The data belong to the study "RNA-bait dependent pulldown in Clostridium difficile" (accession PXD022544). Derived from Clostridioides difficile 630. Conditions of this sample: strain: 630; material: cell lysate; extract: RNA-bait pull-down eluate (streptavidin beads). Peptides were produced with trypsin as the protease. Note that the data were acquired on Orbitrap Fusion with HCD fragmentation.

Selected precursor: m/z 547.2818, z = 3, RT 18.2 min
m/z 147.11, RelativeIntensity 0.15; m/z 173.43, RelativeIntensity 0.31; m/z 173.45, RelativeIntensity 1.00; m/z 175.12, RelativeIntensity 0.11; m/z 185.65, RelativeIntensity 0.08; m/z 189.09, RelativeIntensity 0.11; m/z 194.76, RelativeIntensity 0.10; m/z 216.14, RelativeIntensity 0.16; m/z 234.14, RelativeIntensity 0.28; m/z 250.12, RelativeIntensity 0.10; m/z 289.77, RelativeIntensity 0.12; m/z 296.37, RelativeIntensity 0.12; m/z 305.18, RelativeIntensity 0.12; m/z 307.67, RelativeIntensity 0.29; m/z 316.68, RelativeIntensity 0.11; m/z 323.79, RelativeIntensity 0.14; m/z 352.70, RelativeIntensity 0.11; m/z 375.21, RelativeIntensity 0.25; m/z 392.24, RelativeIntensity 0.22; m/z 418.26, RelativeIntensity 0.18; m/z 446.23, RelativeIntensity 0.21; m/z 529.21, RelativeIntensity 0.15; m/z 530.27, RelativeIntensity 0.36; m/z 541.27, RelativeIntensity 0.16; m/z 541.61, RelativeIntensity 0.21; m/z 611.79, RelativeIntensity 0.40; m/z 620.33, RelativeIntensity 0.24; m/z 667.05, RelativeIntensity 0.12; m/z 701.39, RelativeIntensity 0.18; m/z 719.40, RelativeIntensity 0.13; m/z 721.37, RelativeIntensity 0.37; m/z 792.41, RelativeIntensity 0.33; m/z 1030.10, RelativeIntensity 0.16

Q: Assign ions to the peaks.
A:
  147.11 y1 +K
  234.14 y2 +S
  305.18 y3 +A
  418.26 y4 +L
  620.33 y6 +SD
  721.37 y7 +T
  792.41 y8 +A
  375.21 b3 +RFA
  316.68 b5²⁺ +KE
  611.79 b11²⁺
  216.14 y2-H2O
  307.67 b5-H2O²⁺
  541.27 p-H2O³⁺
  541.61 p-NH3³⁺
  189.09 int(TS)

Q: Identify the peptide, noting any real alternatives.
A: RFAKESEATSDLASK - 0.99

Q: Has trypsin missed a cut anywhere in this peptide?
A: 2 found, after R1 and K4.

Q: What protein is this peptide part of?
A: Beta-ketoacyl-[acyl-carrier-protein] synthase III (fabH, Q18B40), residues 45 to 59.

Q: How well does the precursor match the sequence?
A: The calculated value is m/z 547.2810, and the resulting error is +1.4 ppm.

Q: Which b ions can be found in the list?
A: b3, b5 and b11.